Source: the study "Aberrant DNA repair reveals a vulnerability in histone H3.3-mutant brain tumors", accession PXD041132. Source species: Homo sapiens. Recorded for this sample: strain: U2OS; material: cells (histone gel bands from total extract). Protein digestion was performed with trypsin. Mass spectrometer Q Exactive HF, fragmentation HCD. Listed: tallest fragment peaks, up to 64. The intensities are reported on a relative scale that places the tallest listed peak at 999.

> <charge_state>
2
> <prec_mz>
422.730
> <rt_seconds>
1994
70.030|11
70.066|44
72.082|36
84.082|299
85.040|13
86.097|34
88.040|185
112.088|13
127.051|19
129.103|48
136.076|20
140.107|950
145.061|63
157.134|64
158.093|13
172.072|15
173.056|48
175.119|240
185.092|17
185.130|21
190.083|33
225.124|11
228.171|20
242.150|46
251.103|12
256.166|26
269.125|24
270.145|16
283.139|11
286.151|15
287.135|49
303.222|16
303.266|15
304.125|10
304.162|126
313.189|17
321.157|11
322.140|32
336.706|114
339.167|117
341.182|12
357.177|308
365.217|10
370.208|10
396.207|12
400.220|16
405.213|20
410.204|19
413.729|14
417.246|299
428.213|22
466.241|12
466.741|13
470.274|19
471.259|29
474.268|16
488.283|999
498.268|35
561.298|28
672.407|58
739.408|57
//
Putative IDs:
#1 DGK(+56.03)ALER 90%
Elemental formula: C35H61N11O13 | Calculated monoisotopic mass: 843.4450 Da | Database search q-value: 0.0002 | Protein: Protein disulfide-isomerase A3 (PDIA3, P30101) | Measured neutral mass: 843.445 Da | Order not fixed by the main ion series: none
What each peak is:
175.119: y1 +R
304.162: y2 +E
417.246: y3 +L
488.283: y4 +A
672.407: y5 +K(+56.03)
336.706: y5^2
365.217: y6^2 +G
173.056: b2 +DG
357.177: b3 +K(+56.03)
428.213: b4 +A
158.093: y1-NH3
286.151: y2-H2O
287.135: y2-NH3
400.220: y3-NH3
470.274: y4-H2O
471.259: y4-NH3
339.167: b3-H2O
410.204: b4-H2O
88.040: a1
145.061: a2
413.729: prec-H2O^2
157.134: int AL-CO
185.130: int AL
228.171: int K(+56.03)A-CO
242.150: int GK(+56.03)
256.166: int K(+56.03)A
313.189: int GK(+56.03)A
86.097: L/I immonium
112.088: R-NH3 immonium